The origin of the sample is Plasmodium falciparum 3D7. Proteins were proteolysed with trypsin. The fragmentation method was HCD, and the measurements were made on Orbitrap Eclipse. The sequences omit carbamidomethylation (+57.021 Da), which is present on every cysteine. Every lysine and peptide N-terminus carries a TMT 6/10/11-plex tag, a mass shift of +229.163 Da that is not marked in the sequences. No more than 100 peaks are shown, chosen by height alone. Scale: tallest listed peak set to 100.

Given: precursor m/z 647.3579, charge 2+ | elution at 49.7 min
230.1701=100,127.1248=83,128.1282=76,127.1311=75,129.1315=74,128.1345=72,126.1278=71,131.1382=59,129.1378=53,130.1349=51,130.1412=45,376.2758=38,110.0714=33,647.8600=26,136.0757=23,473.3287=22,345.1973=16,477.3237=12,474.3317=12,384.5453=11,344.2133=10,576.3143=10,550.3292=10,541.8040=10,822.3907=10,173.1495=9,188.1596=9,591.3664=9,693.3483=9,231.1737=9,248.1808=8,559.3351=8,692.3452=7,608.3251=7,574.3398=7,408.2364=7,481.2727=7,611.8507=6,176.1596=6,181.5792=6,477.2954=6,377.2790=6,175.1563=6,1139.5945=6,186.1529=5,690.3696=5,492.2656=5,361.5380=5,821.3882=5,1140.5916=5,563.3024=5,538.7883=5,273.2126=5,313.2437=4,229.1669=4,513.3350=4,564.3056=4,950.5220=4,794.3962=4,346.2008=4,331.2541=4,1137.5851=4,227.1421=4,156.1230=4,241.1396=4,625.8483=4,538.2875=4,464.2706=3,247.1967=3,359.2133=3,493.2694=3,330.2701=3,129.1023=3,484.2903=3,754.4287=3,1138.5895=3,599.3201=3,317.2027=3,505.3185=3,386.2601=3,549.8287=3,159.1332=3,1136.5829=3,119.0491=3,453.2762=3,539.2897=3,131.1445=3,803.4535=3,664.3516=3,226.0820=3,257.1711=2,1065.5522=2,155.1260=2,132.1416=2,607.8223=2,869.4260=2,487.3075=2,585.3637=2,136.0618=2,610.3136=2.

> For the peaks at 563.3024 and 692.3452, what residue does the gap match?
Gap of 129.0428 observed, consistent with residue mass 129.0426 for glutamate (E).

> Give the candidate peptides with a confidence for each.
DFAEEPK
Confidence in the match: very high
Other possibilities: none

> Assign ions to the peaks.
y(1)+: 376.28
y(2)+: 473.33
b(1)+: 345.20
b(2)+: 492.27
b(3)+: 563.30
b(4)+: 692.35
b(5)+: 821.39
a(1)+: 317.20
a(2)+: 464.27
a(4)+: 664.35
whole tag: 230.17
reporter: 126.13
reporter: 127.12
reporter: 127.13
reporter: 128.13
reporter: 128.13
reporter: 129.13
reporter: 129.14
reporter: 130.13
reporter: 130.14
reporter: 131.14
reporter: 131.14
reporter 13C: 132.14
whole tag 13C: 231.17
b(1)+ 13C: 346.20
y(1)+ 13C: 377.28
y(2)+ 13C: 474.33
b(2)+ 13C: 493.27

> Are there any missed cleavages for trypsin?
It has none.

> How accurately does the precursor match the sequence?
theoretical_mz=647.3582; error=-0.4 ppm.

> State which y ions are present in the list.
y1 and y2.

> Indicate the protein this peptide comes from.
Ran-specific GTPase-activating protein 1, putative (PF3D7_0419600, Q76NN6), residues 118 to 124.